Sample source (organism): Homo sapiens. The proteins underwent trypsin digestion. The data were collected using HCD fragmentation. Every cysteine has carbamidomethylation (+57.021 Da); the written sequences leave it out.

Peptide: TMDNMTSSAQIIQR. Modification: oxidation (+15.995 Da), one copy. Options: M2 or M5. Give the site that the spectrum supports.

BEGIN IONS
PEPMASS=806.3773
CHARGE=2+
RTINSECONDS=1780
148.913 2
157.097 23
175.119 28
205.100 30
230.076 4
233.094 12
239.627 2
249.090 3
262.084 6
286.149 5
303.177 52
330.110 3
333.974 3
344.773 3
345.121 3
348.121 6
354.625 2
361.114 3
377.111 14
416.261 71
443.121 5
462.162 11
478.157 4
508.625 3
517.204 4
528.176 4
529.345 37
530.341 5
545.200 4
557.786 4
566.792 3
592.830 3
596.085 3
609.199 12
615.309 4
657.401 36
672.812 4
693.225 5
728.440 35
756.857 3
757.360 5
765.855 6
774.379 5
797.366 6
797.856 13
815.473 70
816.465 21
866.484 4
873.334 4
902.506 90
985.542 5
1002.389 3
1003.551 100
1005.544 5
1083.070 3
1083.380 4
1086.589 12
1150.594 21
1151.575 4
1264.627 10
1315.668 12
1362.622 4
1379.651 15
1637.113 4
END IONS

Placement on M5 fits b(2)+ at 233.094, y(10)+ at 1150.594 and y(12)+ at 1379.651; placement on M2 does not. TMDNM[Oxidation]TSSAQIIQR, with M5 as the site.

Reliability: confident
Peak assignments: y(9)+ (1003.551), y(8)+ (902.506), y(3)+ (416.261), y(7)+ (815.473), y(2)+ (303.177), y(4)+ (529.345), y(5)+ (657.401), y(6)+ (728.440), a(2)+ (205.100), y(1)+ (175.119), y(10)+ (1150.594), y(12)+ (1379.651), DNM[Oxidation] internal (377.111), parent-NH3++ (797.856), b(2)+ (233.094), b(5)+ (609.199), y(10)-CH4SO+ (1086.589), b(4)+ (462.162), y(11)+ (1264.627), b(3)+ (348.121), parent-H2O++ (797.366), NM[Oxidation] internal (262.084), y(9)-H2O+ (985.542), y(2)-NH3+ (286.149), parent-CH4SO++ (774.379), b(6)-NH3+ (693.225), DN internal (230.076), b(5)-CH4SO+ (545.200), y(12)-NH3+ (1362.622), DNM[Oxidation]T internal (478.157), y(10)-H2O++ (566.792), MDN internal (361.114), M[Oxidation]T internal (249.090), b(3)-H2O+ (330.110)